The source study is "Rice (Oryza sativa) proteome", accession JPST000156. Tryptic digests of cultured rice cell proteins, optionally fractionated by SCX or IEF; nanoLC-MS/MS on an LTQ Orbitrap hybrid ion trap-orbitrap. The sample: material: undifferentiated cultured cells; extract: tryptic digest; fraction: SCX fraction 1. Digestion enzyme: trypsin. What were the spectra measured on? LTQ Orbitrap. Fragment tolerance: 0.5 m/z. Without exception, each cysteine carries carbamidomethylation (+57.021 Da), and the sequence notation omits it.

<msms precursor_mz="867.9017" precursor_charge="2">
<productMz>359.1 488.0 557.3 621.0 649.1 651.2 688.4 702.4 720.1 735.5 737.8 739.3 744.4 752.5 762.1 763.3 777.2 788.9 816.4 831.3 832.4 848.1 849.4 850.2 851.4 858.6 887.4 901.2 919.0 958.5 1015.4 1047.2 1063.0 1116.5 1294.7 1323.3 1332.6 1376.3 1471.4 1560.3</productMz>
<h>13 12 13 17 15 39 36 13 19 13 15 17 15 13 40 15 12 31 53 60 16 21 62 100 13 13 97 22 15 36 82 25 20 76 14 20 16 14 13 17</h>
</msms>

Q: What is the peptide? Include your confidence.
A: ELCSETGAAQDDVLAR
Assignment confidence: confident

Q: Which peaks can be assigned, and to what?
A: 359.1 [y3 +LAR], 688.4 [y6 +DDV], 816.4 [y7 +Q], 887.4 [y8 +A], 958.5 [y9 +A], 1015.4 [y10 +G], 1116.5 [y11 +T], 1332.6 [y13 +SE], 720.1 [b6], 777.2 [b7 +G], 848.1 [b8 +A], 1047.2 [b10 +AQ], 1376.3 [b13 +DDV], 737.8 [y14-H2O++], 702.4 [b6-H2O], 901.2 [b9-H2O], 1471.4 [b14-H2O], 858.6 [p-H2O++]

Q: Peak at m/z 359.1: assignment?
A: m/z 359.1 is due to y3, that is, the last 3 residues (LAR), charge 1+.

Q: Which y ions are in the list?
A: y3, y6, y7, y8, y9, y10, y11 and y13.

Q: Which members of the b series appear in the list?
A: b6, b7, b8, b10 and b13.